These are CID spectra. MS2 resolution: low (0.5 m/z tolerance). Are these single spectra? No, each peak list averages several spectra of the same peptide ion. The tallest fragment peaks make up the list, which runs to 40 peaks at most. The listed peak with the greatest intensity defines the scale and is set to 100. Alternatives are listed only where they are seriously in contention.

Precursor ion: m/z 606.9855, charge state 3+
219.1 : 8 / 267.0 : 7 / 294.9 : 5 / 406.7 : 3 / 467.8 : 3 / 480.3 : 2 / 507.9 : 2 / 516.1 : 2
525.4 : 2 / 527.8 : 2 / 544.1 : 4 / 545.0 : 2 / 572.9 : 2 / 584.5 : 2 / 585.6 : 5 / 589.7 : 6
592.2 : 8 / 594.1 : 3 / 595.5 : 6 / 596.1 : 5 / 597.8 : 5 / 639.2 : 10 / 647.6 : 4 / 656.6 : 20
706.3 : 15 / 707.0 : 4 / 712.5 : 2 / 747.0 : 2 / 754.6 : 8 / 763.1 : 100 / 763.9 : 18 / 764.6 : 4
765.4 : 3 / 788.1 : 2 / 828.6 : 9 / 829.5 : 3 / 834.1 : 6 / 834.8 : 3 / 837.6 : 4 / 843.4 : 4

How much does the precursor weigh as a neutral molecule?
It is 1817.935 Da, since (m/z − 1.00728) × 3 gives that value.

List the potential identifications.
{"YMNVEQLELRPDLAK": "high, 99%"}

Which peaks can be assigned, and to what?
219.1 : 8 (?) / 267.0 : 7 (?) / 294.9 : 5 (?) / 406.7 : 3 (?) / 467.8 : 3 (?) / 480.3 : 2 (?) / 507.9 : 2 (?) / 516.1 : 2 (?)
525.4 : 2 (y5-H2O) / 527.8 : 2 (y9++) / 544.1 : 4 (?) / 545.0 : 2 (?) / 572.9 : 2 (?) / 584.5 : 2 (?) / 585.6 : 5 (?) / 589.7 : 6 (?)
592.2 : 8 (y10++) / 594.1 : 3 (?) / 595.5 : 6 (?) / 596.1 : 5 (?) / 597.8 : 5 (?) / 639.2 : 10 (b10++) / 647.6 : 4 (?) / 656.6 : 20 (y11++)
706.3 : 15 (y12++) / 707.0 : 4 (?) / 712.5 : 2 (?) / 747.0 : 2 (?) / 754.6 : 8 (?) / 763.1 : 100 (y13++) / 763.9 : 18 (?) / 764.6 : 4 (?)
765.4 : 3 (?) / 788.1 : 2 (?) / 828.6 : 9 (y14++) / 829.5 : 3 (?) / 834.1 : 6 (?) / 834.8 : 3 (?) / 837.6 : 4 (?) / 843.4 : 4 (?)

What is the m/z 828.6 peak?
m/z 828.6 represents y14++, namely the last 14 residues (MNVEQLELRPDLAK), charge 2+.

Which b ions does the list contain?
b10.